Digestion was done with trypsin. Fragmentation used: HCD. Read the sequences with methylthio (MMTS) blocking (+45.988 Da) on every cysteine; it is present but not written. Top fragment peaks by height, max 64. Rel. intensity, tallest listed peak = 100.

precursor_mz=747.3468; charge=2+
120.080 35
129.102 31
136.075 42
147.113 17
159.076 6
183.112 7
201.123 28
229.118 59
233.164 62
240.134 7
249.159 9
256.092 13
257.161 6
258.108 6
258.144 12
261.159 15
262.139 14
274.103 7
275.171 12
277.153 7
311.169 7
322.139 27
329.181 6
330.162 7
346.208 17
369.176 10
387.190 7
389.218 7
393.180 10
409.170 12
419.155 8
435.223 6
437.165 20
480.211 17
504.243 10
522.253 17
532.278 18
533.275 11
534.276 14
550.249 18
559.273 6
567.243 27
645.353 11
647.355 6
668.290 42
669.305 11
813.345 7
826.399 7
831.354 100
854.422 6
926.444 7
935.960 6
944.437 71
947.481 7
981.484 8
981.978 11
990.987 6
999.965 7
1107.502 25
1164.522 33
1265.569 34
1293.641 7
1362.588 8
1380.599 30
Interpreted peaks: y1 +K 147.113 | y2 +D 262.139 | y3 +M 393.180 | y4 +S 480.211 | y5 +S 567.243 | y6 +T 668.290 | y7 +Y 831.354 | y8 +I 944.437 | y9 +Y 1107.502 | y10 +G 1164.522 | y11 +T 1265.569 | y12 +D 1380.599 | b2 +ID 229.118 | b3 +T 330.162 | b4 +G 387.190 | b5 +Y 550.249 | b7 +IY 826.399 | y1-H2O 129.102 | y7-H2O 813.345 | y12-H2O 1362.588 | b4-H2O 369.176 | a2 201.123 | a5 522.253 | int TG 159.076 | int YI-CO 249.159 | int DTG-H2O 256.092 | int DTG 274.103 | int YI 277.153 | int TGY 322.139 | int TGYI 435.223 | int DTGY 437.165 | immonium Y 136.075
Peptide: IDTGYIYTSSMDK [very high]
PTMs: none
Formula: C65H100N14O24S
Mass error: +2.3 ppm
Share of listed intensity explained: 67%
Cleavages seen: 12 of 12
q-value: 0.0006